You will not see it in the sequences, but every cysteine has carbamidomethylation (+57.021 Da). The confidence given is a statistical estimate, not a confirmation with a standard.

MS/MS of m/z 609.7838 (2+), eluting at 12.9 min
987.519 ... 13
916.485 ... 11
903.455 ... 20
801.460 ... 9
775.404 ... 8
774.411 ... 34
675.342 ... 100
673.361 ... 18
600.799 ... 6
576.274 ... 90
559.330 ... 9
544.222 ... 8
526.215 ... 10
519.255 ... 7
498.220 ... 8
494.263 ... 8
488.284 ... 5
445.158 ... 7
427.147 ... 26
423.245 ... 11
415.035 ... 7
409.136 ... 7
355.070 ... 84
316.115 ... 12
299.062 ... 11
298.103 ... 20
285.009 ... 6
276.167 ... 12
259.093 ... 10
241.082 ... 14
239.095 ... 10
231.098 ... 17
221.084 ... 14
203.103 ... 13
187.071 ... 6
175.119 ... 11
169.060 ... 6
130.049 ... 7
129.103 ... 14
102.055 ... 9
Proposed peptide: EGEEVVGNETR - 0.99
Modified residues: none; Molecular formula: C48H79N15O22; Theoretical neutral mass: 1217.5524 Da; Matched intensity: 62%; From protein: Protein RecA (recA, P45383); Taxon: Vibrio cholerae; Residues the ladder does not order: E1-G2, N8-E9
Fragment matches: 675.34 -> y6, 576.27 -> y5, 774.41 -> y7, 427.15 -> b4-H2O, 298.10 -> b3-H2O, 903.46 -> y8, 231.10 -> internal-ET, 241.08 -> internal-EE-H2O, 203.10 -> internal-ET-CO, 316.12 -> b3, 276.17 -> y2, 175.12 -> y1, 259.09 -> internal-EE, 526.22 -> b5-H2O, 102.06 -> a1, 544.22 -> b5, 519.26 -> y4, 445.16 -> b4, 187.07 -> b2, 169.06 -> b2-H2O

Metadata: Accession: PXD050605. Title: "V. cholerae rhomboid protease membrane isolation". The sample originates from Vibrio cholerae O1 biovar El Tor str. N16961. Conditions of this sample: strain: N16961; material: membrane fraction; fraction: gel band 10. Proteins were proteolysed with trypsin. The instrument used was Orbitrap Fusion Lumos.